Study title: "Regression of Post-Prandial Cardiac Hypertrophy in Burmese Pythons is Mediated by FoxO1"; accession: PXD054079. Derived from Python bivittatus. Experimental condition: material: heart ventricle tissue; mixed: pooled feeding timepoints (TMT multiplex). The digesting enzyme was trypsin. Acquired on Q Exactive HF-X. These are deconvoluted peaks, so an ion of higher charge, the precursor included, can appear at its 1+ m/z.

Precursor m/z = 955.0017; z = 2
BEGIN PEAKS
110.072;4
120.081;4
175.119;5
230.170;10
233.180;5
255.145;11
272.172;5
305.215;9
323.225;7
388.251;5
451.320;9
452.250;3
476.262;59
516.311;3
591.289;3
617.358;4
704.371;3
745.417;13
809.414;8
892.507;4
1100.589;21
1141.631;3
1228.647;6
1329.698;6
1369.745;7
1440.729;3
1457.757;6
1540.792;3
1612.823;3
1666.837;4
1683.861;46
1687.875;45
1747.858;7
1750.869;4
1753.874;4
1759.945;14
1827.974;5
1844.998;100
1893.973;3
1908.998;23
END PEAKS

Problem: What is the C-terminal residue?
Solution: Arginine (R)

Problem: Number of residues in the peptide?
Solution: Number of residues: 13.

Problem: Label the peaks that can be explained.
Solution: {"175.119": "y1+", "272.172": "y2+", "476.262": "y4+", "591.289": "y5+", "704.371": "y6+", "1100.589": "y9+", "1228.647": "y10+", "1329.698": "y11+", "1457.757": "y12+", "452.250": "b1+", "809.414": "b4+", "255.145": "y2-NH3+", "1440.729": "y12-NH3+", "516.311": "b2-CH4SO+", "617.358": "b3-CH4SO+", "745.417": "b4-CH4SO+", "1141.631": "b7-CH4SO+", "1369.745": "b9-CH4SO+", "1908.998": "parent+", "120.081": "Imm-F", "305.215": "tag ion"}

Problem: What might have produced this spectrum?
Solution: [+304.2071]-M[+15.9949]QTQPWLLDGFPR
Estimated confidence: confident